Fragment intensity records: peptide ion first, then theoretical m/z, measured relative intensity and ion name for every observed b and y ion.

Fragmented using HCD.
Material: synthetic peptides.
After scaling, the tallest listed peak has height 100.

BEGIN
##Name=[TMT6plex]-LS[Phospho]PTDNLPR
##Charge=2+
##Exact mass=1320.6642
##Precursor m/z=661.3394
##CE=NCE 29
#m/z	intensity	Annotation
175.119	10	y1
272.172	23	y2
343.254	23	b1
385.256	6	y3
499.299	92	y4
510.253	36	b2
614.326	7	y5
812.426	100	y7
823.380	23	b5
937.423	5	b6
979.424	2	y8
1050.507	10	b7
END

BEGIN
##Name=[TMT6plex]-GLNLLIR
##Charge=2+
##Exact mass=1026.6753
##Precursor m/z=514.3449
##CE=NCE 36
#m/z	intensity	Annotation
175.119	84	y1
287.192	8	b1
288.203	9	y2
400.276	10	b2
401.287	7	y3
627.403	100	b4
628.414	23	y5
740.487	88	b5
741.498	18	y6
853.571	24	b6
END

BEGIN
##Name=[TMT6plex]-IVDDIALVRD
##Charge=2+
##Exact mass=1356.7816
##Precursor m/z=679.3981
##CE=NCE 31
#m/z	intensity	Annotation
290.146	6	y2
343.254	46	b1
389.214	4	y3
442.323	16	b2
502.298	3	y4
557.350	53	b3
573.336	6	y5
612.879	95	b9²⁺
672.377	100	b4
686.420	95	y6
785.461	11	b5
801.446	43	y7
856.498	28	b6
916.473	11	y8
969.582	18	b7
1015.542	29	y9
1068.650	5	b8
END

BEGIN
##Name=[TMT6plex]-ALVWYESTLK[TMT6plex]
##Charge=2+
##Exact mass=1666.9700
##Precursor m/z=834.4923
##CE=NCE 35
#m/z	intensity	Annotation
301.207	66	b1
376.276	65	y1
414.291	100	b2
489.360	18	y2
513.360	84	b3
590.407	11	y3
677.440	21	y4
699.439	23	b4
806.482	16	y5
862.502	10	b5
969.545	21	y6
991.545	10	b6
1078.577	4	b7
1155.625	24	y7
1179.625	2	b8
1254.693	7	y8
1292.709	2	b9
1367.777	3	y9
END

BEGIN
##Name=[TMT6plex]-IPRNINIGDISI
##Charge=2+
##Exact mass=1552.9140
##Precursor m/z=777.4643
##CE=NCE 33
#m/z	intensity	Annotation
132.102	1	y1
219.134	8	y2
343.254	14	b1
469.293	3	b6²⁺
525.835	3	b7²⁺
554.345	2	b8²⁺
611.859	100	b9²⁺
668.401	21	b10²⁺
711.917	22	b11²⁺
823.535	1	b5
937.578	2	b6
1050.662	1	b7
1107.684	1	b8
1211.674	12	y11
1222.711	7	b9
1335.795	2	b10
END